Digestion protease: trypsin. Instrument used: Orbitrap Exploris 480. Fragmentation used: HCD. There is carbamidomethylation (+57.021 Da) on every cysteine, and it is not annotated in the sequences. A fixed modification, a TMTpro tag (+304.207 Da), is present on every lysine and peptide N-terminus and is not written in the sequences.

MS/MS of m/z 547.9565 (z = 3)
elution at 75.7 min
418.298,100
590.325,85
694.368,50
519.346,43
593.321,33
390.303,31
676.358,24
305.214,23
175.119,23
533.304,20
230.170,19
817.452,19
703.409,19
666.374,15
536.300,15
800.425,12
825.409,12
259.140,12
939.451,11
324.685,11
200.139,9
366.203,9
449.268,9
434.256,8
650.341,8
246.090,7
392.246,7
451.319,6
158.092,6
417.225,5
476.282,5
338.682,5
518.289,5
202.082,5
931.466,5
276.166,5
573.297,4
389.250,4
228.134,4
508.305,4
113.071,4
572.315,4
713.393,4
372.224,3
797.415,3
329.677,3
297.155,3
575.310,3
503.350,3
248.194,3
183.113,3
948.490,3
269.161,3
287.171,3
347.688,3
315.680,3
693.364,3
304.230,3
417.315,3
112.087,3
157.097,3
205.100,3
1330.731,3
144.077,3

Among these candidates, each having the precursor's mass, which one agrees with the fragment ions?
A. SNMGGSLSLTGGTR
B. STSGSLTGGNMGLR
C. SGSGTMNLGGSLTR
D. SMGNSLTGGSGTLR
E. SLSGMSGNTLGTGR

Candidate C, SGSGTMNLGGSLTR. Matched b and y ions stand at 3 for A, 2 for B, 16 for C, 5 for D and 2 for E.

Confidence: very high
Explained peaks: 112.087 immonium R-NH3 | 158.092 y1-NH3 | 175.119 y1 | 200.139 int(NL-CO) | 202.082 int(GSG) | 228.134 int(NL) | 246.090 int(MN) | 259.140 y2-NH3 | 276.166 y2 | 305.214 cleaved tag | 372.224 y3-NH3 | 389.250 y3 | 392.246 b1 | 449.268 b2 | 476.282 y4 | 508.305 a3 | 518.289 b3-H2O | 533.304 y5 | 536.300 b3 | 572.315 y6-H2O | 573.297 y6-NH3 | 575.310 b4-H2O | 590.325 y6 | 593.321 b4 | 666.374 a5 | 676.358 b5-H2O | 694.368 b5 | 703.409 y7 | 797.415 a6 | 800.425 y8-NH3 | 817.452 y8 | 825.409 b6 | 931.466 y9-NH3 | 939.451 b7 | 948.490 y9